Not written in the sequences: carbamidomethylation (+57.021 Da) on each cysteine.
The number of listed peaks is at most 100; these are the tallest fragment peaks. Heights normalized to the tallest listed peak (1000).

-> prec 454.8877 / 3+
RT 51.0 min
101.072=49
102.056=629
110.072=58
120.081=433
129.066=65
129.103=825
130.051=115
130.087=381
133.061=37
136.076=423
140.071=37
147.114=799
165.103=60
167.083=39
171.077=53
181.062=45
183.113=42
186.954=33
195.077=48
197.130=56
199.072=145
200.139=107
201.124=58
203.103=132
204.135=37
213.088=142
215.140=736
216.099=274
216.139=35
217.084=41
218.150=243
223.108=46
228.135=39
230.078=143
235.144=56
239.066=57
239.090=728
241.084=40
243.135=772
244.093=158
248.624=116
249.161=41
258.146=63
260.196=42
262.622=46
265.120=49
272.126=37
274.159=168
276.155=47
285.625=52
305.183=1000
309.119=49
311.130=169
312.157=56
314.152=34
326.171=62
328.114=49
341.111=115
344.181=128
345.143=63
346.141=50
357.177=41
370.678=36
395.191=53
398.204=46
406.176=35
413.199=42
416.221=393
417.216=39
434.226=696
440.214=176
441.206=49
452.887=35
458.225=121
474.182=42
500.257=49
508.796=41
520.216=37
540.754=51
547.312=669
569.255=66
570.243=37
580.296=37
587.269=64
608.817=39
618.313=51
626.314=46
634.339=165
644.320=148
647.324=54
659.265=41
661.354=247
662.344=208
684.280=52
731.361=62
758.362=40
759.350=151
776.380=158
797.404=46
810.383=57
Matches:
1. IETNEN[+0.9840]NLESAK - toss-up
2. IETNENN[+0.9840]LESAK - toss-up
Localization is not certain.
Protein: Cytoskeleton-associated protein 4 (CKAP4, Q07065)
Position in protein: 567-578
Protein's organism: Homo sapiens
Interpreted peaks for the first candidate:
102.056,Imm-E
129.103,y1-H2O
130.087,y1-NH3
147.114,y1
199.072,int. ES-H2O
200.139,y2-H2O
201.124,y2-NH3
215.140,a2
216.099,int. TN
217.084,int. ES
218.150,y2
228.135,int. NL
230.078,int. N[+0.9840]N
243.135,b2
244.093,int. NE
274.159,y5++
305.183,y3
326.171,b3-H2O
344.181,b3
345.143,int. ETN
357.177,int. NLE
434.226,y4
440.214,b4-H2O
458.225,b4
474.182,int. ETNE
547.312,y5
569.255,b5-H2O
570.243,b5-NH3
587.269,b5
661.354,y6
684.280,b6-H2O
759.350,y7-NH3
776.380,y7

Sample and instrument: In terms of species, the sample is from Homo sapiens. Sample details: material: colorectal tissue, microdissected cells (FFPE); clinical group: adenoma. Protein digestion was performed with trypsin. Fragmented by HCD.